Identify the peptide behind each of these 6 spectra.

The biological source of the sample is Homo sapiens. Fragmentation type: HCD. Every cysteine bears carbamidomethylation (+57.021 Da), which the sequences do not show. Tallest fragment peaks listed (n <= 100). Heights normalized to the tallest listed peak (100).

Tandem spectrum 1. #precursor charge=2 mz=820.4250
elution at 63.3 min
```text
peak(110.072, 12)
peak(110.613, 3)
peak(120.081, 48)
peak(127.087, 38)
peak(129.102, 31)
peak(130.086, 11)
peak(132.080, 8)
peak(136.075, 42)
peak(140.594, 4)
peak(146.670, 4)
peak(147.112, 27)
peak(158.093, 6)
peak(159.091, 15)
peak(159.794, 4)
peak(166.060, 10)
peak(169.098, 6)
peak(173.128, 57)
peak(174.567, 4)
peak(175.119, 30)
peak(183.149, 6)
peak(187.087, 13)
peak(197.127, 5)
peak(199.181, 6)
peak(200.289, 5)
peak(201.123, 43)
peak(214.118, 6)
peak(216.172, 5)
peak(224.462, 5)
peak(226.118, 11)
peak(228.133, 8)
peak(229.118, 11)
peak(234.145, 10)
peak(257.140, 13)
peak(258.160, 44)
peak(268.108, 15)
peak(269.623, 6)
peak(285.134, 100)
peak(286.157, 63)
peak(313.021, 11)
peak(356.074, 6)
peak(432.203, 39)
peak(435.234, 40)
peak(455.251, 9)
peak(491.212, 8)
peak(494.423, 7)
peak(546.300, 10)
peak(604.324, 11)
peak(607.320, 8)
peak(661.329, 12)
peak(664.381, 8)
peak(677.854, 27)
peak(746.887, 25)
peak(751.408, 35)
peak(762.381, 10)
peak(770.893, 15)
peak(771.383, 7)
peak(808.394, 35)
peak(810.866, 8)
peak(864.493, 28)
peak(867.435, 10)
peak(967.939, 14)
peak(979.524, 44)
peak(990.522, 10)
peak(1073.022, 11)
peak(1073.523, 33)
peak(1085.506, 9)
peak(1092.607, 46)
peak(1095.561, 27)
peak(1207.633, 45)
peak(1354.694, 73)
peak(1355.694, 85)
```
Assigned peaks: immonium F at 120.08, immonium Y at 136.08, y1-NH3 at 158.09, immonium W at 159.09, LS-CO internal at 173.13, y1 at 175.12, LS internal at 201.12, DL internal at 229.12, a2 at 258.16, b2 at 286.16, y3 at 435.23, FDLD internal at 491.21, y4-NH3 at 546.30, y10(2+) at 604.32, b5 at 661.33, y5 at 664.38, y11(2+) at 677.85, y6 at 751.41, y12-NH3(2+) at 762.38, y12(2+) at 770.89, y7 at 864.49, y8 at 979.52, y9 at 1092.61, y10 at 1207.63, y11 at 1354.69, y11 M+1 at 1355.69
Likeliest peptide: VWFDLDLSTKPYR - very high
Backbone bonds with an ion: 10 of 12
Neutral mass: 1638.835 Da

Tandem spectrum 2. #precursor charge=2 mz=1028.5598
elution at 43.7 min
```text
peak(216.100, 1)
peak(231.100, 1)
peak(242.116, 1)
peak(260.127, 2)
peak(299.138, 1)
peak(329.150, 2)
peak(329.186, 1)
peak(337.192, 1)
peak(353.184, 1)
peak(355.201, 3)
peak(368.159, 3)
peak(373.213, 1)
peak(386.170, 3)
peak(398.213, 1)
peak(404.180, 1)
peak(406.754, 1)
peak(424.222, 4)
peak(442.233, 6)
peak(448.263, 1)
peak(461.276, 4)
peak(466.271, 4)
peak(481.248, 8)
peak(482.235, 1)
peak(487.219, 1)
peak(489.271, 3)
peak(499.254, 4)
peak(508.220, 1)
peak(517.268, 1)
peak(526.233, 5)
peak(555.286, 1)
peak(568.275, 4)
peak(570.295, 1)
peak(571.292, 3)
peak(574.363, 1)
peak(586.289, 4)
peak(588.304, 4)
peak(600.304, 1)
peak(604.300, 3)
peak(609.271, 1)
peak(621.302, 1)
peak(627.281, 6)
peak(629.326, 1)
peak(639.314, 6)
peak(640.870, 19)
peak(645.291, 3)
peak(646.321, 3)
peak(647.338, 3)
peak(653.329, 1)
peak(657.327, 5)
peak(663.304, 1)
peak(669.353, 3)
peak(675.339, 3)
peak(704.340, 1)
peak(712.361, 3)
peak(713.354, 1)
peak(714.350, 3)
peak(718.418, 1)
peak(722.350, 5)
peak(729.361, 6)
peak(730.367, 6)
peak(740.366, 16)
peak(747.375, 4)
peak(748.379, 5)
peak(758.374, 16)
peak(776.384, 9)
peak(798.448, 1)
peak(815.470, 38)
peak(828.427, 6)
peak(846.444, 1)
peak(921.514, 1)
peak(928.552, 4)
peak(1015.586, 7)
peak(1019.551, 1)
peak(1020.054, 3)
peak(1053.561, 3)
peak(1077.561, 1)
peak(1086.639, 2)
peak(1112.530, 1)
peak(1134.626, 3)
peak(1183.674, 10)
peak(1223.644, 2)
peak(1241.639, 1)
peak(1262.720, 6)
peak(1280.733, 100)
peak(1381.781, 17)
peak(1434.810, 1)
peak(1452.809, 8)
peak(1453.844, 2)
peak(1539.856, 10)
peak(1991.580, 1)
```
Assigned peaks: TN internal at 216.10, PGS internal at 242.12, TTG internal at 260.13, b4-H2O at 329.15, LTN internal at 329.19, PPAS internal at 353.18, SLPG internal at 355.20, TTGL internal at 373.21, b5-H2O at 386.17, b5 at 404.18, y4 at 461.28, PPASL internal at 466.27, a6 at 489.27, b6-H2O at 499.25, b6 at 517.27, PGSLTN internal at 570.30, y5 at 574.36, b7-H2O at 586.29, b7 at 604.30, y13(2+) at 640.87, a8 at 647.34, b8-H2O at 657.33, b8 at 675.34, y7 at 718.42, b9-H2O at 758.37, b9 at 776.38, y8-NH3 at 798.45, y8 at 815.47, y9 at 928.55, y10 at 1015.59, parent-H2O(2+) at 1019.55, parent-NH3(2+) at 1020.05, y11 at 1086.64, y12 at 1183.67, b14-H2O at 1223.64, b14 at 1241.64, y13-H2O at 1262.72, y13 at 1280.73, y14 at 1381.78, y15-H2O at 1434.81, y15 at 1452.81, y16 at 1539.86
Likeliest peptide: GSTTGLSATPPASLPGSLTNVK - very high
Backbone bonds with an ion: 13 of 21
Neutral mass: 2055.105 Da

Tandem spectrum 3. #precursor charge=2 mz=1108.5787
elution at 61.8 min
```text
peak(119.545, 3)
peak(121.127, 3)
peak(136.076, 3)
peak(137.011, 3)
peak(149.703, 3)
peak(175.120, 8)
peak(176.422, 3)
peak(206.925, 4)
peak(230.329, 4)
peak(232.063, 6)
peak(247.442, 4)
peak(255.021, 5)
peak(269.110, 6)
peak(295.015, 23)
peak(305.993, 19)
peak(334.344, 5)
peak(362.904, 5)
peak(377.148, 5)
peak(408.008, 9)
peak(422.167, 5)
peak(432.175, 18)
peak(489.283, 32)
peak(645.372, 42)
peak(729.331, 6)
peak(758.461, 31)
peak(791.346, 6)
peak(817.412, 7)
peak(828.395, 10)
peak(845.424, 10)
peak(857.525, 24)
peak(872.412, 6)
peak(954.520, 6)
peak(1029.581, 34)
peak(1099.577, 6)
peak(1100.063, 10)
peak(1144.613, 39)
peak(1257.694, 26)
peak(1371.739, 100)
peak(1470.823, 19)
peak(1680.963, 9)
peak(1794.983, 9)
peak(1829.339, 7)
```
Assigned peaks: immonium Y at 136.08, y1 at 175.12, b4 at 422.17, y4 at 489.28, y6 at 645.37, b8-NH3 at 729.33, y7 at 758.46, b9-NH3 at 828.40, b9 at 845.42, y8 at 857.53, y10 at 1029.58, parent-H2O(2+) at 1099.58, parent-NH3(2+) at 1100.06, y11 at 1144.61, y12 at 1257.69, y13 at 1371.74, y14 at 1470.82, y16 at 1680.96, y18 at 1794.98
Likeliest peptide: YGNSGGPLVNLDGDVIGVNSLR - high
Backbone bonds with an ion: 12 of 21
Neutral mass: 2215.143 Da

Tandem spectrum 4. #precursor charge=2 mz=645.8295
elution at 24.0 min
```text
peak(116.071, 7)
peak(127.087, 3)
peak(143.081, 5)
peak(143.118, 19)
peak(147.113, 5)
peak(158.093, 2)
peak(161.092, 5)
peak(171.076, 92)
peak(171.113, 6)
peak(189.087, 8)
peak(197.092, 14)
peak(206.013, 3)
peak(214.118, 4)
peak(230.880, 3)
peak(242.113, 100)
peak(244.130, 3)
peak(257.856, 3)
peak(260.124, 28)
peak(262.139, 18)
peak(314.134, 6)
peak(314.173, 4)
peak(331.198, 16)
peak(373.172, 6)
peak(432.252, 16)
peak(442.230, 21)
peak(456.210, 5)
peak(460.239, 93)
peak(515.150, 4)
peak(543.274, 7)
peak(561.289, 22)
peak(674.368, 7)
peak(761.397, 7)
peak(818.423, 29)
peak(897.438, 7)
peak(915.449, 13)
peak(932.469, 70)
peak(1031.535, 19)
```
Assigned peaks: AV-CO internal at 143.12, y1 at 147.11, a2 at 161.09, b2-H2O at 171.08, AV internal at 171.11, b2 at 189.09, VN internal at 214.12, b3-H2O at 242.11, y2-H2O at 244.13, b3 at 260.12, y2 at 262.14, PTD internal at 314.13, y4-H2O at 442.23, b5-NH3 at 456.21, y4 at 460.24, y5-H2O at 543.27, y5 at 561.29, y6 at 674.37, y7 at 761.40, y8 at 818.42, y9-NH3 at 915.45, y9 at 932.47, y10 at 1031.54
Likeliest peptide: STAVNGSITPTDK - very high
Backbone bonds with an ion: 10 of 12
Neutral mass: 1289.644 Da

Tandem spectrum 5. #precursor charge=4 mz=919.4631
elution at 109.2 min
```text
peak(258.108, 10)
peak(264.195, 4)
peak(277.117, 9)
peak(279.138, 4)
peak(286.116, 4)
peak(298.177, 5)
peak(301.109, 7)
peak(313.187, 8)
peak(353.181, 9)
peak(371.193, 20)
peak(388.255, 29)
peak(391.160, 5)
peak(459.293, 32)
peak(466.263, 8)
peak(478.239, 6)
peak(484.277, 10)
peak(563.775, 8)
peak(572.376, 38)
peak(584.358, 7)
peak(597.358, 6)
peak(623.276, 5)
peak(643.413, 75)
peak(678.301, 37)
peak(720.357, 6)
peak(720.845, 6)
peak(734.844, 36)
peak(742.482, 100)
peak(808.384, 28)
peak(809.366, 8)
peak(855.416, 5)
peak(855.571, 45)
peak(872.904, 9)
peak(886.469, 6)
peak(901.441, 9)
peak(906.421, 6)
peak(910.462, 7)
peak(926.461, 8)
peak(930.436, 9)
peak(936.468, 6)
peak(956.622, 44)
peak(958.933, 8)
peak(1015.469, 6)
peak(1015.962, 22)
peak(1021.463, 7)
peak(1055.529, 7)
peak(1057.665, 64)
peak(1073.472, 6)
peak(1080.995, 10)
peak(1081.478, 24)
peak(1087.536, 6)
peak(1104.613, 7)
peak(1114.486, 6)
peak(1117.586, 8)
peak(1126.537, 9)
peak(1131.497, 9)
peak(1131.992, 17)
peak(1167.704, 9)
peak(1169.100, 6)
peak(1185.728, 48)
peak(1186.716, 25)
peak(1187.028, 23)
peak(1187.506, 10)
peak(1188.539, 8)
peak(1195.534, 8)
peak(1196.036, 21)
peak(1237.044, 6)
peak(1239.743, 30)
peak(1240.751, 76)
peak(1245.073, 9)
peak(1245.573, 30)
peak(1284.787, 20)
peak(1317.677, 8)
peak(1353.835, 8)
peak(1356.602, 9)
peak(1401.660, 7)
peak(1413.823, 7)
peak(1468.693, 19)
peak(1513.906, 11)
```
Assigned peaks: FE internal at 277.12, ALAG internal at 313.19, y4 at 388.26, y5 at 459.29, KPHD internal at 478.24, b10(2+) at 563.78, y6 at 572.38, y12-H2O(2+) at 584.36, y7 at 643.41, b12(2+) at 678.30, b13(2+) at 734.84, y8 at 742.48, b14(2+) at 808.38, y9 at 855.57, b15(2+) at 872.90, b8 at 926.46, b16(2+) at 930.44, y10 at 956.62, b17(2+) at 958.93, b18(2+) at 1015.96, y11 at 1057.67, b19(2+) at 1081.48, b10 at 1126.54, b20(2+) at 1131.99, y12-H2O at 1167.70, y12 at 1185.73, b21-H2O(2+) at 1187.03, b21-NH3(2+) at 1187.51, b21(2+) at 1196.04, b22-NH3(2+) at 1237.04, b22(2+) at 1245.57, y13 at 1284.79, b13 at 1468.69, y15 at 1513.91
Likeliest peptide: GMKPHDIFEANDLFEN[Deamidated]GNMTQVQTTLVALAGLAK - high; or GMKPHDIFEANDLFENGNMTQVQTTLVALAGLAK at M+1 - very low
Backbone bonds with an ion: 21 of 33
Neutral mass: 3673.823 Da

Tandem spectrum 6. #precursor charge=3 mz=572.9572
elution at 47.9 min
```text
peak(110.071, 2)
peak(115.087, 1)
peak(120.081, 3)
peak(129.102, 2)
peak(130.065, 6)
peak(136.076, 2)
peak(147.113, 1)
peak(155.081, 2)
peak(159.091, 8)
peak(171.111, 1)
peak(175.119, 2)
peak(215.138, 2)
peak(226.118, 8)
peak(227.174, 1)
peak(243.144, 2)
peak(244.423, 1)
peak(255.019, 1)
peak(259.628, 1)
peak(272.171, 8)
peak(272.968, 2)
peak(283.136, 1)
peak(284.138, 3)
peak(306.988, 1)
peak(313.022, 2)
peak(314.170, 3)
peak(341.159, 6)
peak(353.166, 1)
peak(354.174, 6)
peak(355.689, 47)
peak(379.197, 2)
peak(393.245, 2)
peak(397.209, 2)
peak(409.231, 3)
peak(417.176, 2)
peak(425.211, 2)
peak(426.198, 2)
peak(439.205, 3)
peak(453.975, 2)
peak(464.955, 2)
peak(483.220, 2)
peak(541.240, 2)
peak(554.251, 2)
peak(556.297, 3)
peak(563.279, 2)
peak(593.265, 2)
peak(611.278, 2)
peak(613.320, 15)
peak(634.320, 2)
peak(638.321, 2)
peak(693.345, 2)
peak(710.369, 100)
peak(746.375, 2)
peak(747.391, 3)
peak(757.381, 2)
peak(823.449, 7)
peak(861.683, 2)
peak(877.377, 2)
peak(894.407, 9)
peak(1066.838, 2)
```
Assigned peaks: immonium H at 110.07, immonium F at 120.08, GP internal at 155.08, immonium W at 159.09, y1 at 175.12, b3 at 226.12, y2 at 272.17, PW internal at 284.14, GPW internal at 341.16, b4 at 354.17, y6(2+) at 355.69, y3 at 409.23, b5 at 425.21, PQAE internal at 426.20, PGFH internal at 439.21, PQAEG internal at 483.22, b6 at 554.25, y4 at 556.30, b7-H2O at 593.27, b7 at 611.28, y5 at 613.32, y11-NH3(2+) at 638.32, y6-NH3 at 693.35, y6 at 710.37, y13(2+) at 746.38, y7 at 823.45, b9-NH3 at 877.38, b9 at 894.41
Likeliest peptide: AGPQAEGPWLPGFHPR - very high
Backbone bonds with an ion: 12 of 15
Neutral mass: 1715.850 Da